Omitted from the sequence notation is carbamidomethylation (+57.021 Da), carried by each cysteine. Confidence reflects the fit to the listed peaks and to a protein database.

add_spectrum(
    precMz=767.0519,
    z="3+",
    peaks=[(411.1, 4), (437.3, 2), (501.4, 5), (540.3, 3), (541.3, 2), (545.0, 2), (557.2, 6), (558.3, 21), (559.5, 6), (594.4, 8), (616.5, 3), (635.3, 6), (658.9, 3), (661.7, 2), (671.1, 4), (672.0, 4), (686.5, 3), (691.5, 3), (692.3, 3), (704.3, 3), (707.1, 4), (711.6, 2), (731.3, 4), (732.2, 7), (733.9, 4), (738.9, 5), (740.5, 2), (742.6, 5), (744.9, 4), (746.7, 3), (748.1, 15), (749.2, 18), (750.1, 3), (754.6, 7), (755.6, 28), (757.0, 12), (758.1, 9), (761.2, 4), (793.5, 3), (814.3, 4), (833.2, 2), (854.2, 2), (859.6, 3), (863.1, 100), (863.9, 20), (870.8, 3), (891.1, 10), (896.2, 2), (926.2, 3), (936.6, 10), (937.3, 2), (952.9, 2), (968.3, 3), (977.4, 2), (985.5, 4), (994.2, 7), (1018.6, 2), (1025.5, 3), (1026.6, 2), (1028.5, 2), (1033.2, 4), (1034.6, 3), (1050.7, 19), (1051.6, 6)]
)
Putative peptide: QANNFPTPLEVSNRDDVAVGR
Reliability: 0.99
Also possible: none found
PTMs: none
Chemical formula: C97H155N31O34
Theoretical neutral mass: 2298.1353 Da
Explained intensity: 37%
Cleavages seen: 5 of 20
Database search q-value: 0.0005
Neutral mass: 2298.134 Da
Peak labels: 616.5 [y6], 731.3 [y7], 863.1 [y16^2], 936.6 [y17^2], 1050.7 [y19^2], 558.3 [b5-17], 891.1 [b16-18^2]

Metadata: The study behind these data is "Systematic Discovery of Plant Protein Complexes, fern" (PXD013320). organism=Ceratopteris richardii. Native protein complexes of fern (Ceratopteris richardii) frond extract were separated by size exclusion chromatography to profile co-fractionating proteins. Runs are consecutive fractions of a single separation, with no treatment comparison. Conditions of this sample: run type: fraction series; material: frond extract; extract: native extract, size exclusion chromatography. The peptides result from digestion with trypsin. What were the spectra measured on? Orbitrap Fusion. The fragment scans are low resolution (about ±0.5 m/z).